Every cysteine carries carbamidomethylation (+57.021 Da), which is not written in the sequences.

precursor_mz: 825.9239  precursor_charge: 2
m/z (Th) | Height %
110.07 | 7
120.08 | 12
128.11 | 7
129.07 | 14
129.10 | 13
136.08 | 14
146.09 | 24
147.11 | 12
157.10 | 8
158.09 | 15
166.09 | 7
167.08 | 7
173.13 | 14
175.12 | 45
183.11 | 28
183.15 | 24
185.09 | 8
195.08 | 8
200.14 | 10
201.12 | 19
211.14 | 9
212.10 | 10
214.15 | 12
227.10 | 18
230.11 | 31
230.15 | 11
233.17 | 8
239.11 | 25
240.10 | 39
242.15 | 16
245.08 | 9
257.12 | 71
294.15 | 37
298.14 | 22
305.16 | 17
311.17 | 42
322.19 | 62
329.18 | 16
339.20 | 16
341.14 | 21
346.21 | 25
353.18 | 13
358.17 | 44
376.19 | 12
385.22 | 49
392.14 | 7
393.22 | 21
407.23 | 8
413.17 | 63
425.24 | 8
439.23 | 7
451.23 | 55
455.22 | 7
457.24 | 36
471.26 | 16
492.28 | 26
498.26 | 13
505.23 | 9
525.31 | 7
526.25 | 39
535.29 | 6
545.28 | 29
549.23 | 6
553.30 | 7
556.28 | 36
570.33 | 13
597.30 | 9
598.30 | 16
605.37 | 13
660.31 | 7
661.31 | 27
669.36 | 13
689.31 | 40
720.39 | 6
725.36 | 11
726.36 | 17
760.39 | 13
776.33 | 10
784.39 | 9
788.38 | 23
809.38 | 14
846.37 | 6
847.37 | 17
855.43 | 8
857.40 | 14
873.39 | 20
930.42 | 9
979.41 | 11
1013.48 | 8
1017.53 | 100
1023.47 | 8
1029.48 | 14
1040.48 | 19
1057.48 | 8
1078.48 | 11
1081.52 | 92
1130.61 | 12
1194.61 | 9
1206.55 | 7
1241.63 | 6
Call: VTQQLPEADIYVM[+15.9949]K (secure)
Mods: oxidation on M13 | Molecular formula: C73H119N17O24S | Calculated monoisotopic mass: 1649.8335 Da | Error: -0.1 ppm | Bonds covered: 11 of 13
Peak identities: y1-H2O = 129.10, Imm-Y = 136.08, y1 = 147.11, a2 = 173.13, b2-H2O = 183.11, b2 = 201.12, y2-CH4SO = 230.15, y2 = 294.15, internal PEA = 298.14, b3-H2O = 311.17, b3 = 329.18, internal QLP = 339.20, internal TQQ = 358.17, y3 = 393.22, internal PEAD = 413.17, b4-H2O = 439.23, b4 = 457.24, internal TQQL = 471.26, y4-CH4SO = 492.28, internal PEADI = 526.25, b5-NH3 = 553.30, y4 = 556.28, b5 = 570.33, y5-CH4SO = 605.37, y5 = 669.36, internal PEADIY = 689.31, y6-CH4SO = 720.39, y6 = 784.39, y7 = 855.43, y9-CH4SO = 1017.53, y9 = 1081.52, y10-CH4SO = 1130.61, y10 = 1194.61

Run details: Organisms in this study: Spodoptera frugiperda and Trichoplusia ni. Experimental condition: strain: Sf21; material: cells; extract: tryptic peptides, high pH reversed-phase prefractionated; method: MaxQuant Andromeda peak list, HCD FTMS. enzyme=trypsin. The peak lists were processed by MaxQuant, which moves fragments of known charge to their 1+ m/z.